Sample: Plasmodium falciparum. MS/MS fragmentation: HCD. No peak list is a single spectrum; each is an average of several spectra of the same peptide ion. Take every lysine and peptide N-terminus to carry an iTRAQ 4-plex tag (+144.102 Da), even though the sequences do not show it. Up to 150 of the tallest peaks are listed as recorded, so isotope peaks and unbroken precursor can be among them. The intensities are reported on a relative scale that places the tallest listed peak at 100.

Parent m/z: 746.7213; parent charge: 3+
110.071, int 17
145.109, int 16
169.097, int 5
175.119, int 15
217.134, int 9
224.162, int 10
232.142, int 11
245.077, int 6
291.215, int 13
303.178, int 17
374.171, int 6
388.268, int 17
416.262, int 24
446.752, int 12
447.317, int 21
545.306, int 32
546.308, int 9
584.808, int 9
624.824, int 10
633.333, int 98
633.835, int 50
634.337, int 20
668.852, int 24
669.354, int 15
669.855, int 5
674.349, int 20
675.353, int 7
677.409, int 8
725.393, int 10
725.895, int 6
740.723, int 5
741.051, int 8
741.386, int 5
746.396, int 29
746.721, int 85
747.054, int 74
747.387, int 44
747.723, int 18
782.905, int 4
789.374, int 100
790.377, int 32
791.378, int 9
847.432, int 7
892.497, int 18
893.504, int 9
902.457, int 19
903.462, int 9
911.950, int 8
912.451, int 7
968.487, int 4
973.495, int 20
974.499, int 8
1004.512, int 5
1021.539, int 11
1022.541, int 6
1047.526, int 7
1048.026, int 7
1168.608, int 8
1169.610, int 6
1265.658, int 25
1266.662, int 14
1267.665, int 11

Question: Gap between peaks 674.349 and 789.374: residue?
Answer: Spacing 115.025 -> aspartate (D), residue mass 115.027.

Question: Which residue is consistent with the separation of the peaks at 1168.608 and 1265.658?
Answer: The difference is 97.050, which corresponds to proline (P), residue mass 97.053.

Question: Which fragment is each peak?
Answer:
ion	m/z
y1 +R	175.12
y2 +K	447.32
y2 2+	224.16
y4 +TE	677.41
y6 +TN	892.50
y6 2+	446.75
y7 +E	1021.54
y8 +F	1168.61
y8 2+	584.81
y9 +P	1265.66
y9 2+	633.33
y10 2+ +A	668.85
y11 2+ +I	725.39
y12 2+ +D	782.91
y13 2+ +E	847.43
y14 2+ +E	911.95
y15 2+ +I	968.49
b1 +S	232.14
b2 +A	303.18
b3 +I	416.26
b4 +E	545.31
b5 +E	674.35
b6 +D	789.37
b7 +I	902.46
b8 +A	973.50
y7-NH3	1004.51
y9-NH3 2+	624.82
a3	388.27
precursor-H2O 3+	740.72
precursor-NH3 3+	741.05
precursor 3+	746.72
internal-AP	169.10
internal-ED	245.08
internal-PFE	374.17
intact tag	145.11
b4 isotope	546.31
y9 2+ isotope	633.84
y9 2+ 2nd isotope	634.34
y10 2+ isotope	669.35
y10 2+ 2nd isotope	669.86
b5 isotope	675.35
y11 2+ isotope	725.90
precursor-NH3 3+ isotope	741.39
precursor 3+ isotope	747.05
precursor 3+ 2nd isotope	747.39
precursor 3+ 3rd isotope	747.72
b6 isotope	790.38
b6 2nd isotope	791.38
y6 isotope	893.50
b7 isotope	903.46
y14 2+ isotope	912.45
b8 isotope	974.50
y7 isotope	1022.54
y8 isotope	1169.61
y9 isotope	1266.66
y9 2nd isotope	1267.67

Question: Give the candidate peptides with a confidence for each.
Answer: SAIEEDIAPFETNTEKR
Confidence: secure

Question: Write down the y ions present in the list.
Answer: y1, y2, y4, y6, y7, y8, y9, y10, y11, y12, y13, y14 and y15.

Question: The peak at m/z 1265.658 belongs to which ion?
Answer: At m/z 1265.658 the ion is y9, which denotes the last 9 residues (PFETNTEKR), charge 1+.

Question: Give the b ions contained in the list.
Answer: b1, b2, b3, b4, b5, b6, b7 and b8.